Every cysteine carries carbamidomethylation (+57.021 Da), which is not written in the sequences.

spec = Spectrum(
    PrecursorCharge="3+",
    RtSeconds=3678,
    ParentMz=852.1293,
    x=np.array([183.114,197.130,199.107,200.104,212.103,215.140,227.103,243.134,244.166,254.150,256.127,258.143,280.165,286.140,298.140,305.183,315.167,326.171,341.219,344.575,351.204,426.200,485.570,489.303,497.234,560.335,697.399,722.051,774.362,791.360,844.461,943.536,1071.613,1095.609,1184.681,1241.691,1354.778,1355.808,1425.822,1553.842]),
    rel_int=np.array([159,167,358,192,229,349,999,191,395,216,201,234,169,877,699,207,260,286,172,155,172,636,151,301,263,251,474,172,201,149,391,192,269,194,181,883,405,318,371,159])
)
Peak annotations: a3 258.143 | b3 286.140 | int PEA 298.140 | int LQV 341.219 | int PEAQ 426.200 | y5 489.303 | int PEAQA 497.234 | y6 560.335 | y7 697.399 | y8 844.461 | y9 943.536 | y11 1184.681 | y12 1241.691 | y13 1354.778 | y14 1425.822
Peptide matches:
#1 GVEITGFPEAQALGLQVFHAGTALK - high, 90%
Precursor error: +2.7 ppm
Intensity explained: 50%
Neutral mass: 2553.366 Da
Residues whose order the peaks leave open: G1-E3, I4-Q11, L15-Q16, G21-K25

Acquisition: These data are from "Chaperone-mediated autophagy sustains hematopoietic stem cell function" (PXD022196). The sample derives from Mus musculus. Sample conditions: material: LSK cells (Lin- Sca-1+ c-Kit+ hematopoietic stem and progenitor cells); method: GeLC-MS/MS, Q Exactive HF, positive ion mode; fraction: gel band 04. enzyme=trypsin.